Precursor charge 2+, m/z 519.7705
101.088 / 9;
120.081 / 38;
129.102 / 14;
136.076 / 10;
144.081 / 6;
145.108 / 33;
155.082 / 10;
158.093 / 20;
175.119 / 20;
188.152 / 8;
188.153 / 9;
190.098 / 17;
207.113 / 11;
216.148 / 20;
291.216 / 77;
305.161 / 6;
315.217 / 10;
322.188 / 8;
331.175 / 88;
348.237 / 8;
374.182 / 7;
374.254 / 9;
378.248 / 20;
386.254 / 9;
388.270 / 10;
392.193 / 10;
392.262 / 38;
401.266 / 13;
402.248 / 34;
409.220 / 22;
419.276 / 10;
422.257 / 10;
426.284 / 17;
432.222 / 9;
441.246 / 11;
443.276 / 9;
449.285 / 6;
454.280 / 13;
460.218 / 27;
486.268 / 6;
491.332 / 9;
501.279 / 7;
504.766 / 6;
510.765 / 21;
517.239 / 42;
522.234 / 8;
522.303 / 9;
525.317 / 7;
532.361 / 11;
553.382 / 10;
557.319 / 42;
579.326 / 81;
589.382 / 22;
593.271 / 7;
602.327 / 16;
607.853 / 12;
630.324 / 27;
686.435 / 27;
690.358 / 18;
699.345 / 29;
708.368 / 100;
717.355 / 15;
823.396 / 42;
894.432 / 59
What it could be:
#1 (itraq4)-ADEGISFR | confident, 99%
Modified residues: an iTRAQ 4-plex tag on the N-terminus; Elemental formula: C42[13C]3H71N12[15N]O15; Monoisotopic mass: 1037.5264 Da; Precursor error: +0.1 ppm; Explained intensity: 53%; Bond coverage: 7 of 7; Protein: Peroxiredoxin-1 (PRDX1, Q06830); Protein positions: 121-128; Protein's organism: Homo sapiens; Order taken from the database: none
What each peak is:
y1 175.119
y2 322.188
y3 409.220
y4 522.303
y5 579.326
y6 708.368
y7 823.396
b1 216.148
b2 331.175
b3 460.218
b4 517.239
b5 630.324
b6 717.355
y1-NH3 158.093
y2-NH3 305.161
y3-NH3 392.193
y6-H2O 690.358
b6-H2O 699.345
a1 188.152
a3 432.222
a5 602.327
prec-H2O++ 510.765
imm(F) 120.081
tag ion 145.108

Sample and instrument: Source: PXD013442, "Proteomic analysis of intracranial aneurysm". The sample material stems from Homo sapiens. Sample conditions: material: brain vessel tissue; groups in itraq mix: control and three intracranial aneurysm subgroups (pooled). Cleaved with trypsin. Instrument: LTQ Orbitrap (fragmentation by HCD).